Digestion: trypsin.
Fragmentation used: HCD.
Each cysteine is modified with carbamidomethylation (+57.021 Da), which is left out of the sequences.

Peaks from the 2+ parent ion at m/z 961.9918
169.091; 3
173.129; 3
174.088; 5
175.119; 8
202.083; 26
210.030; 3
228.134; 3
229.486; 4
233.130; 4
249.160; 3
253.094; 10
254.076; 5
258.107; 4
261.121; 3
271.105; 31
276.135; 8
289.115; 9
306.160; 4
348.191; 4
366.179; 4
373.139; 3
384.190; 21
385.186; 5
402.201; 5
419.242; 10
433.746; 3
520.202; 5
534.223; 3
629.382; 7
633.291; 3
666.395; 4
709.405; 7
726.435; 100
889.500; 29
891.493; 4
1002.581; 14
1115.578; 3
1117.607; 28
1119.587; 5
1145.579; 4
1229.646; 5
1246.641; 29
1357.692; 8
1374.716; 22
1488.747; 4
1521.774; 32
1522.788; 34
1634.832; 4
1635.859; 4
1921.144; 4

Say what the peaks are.
a2 174.088, y1 175.119, b2 202.083, QE internal 258.107, a3 261.121, b3-H2O 271.105, FQ internal 276.135, b3 289.115, y2 306.160, SIF internal 348.191, QED internal 373.139, b4-H2O 384.190, b4 402.201, y3 419.242, FQED internal 520.202, y5 629.382, y6-NH3 709.405, y6 726.435, y7 889.500, y8 1002.581, y9 1117.607, y10 1246.641, y11-NH3 1357.692, y11 1374.716, y12 1521.774, y12 iso1 1522.788

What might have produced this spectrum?
NSSIFQEDLYPPIIMR (confident, 99%)

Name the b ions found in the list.
b2, b3 and b4.

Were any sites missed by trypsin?
No.

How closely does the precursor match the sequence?
By calculation the m/z is 961.9877, which means an error of +4.3 ppm.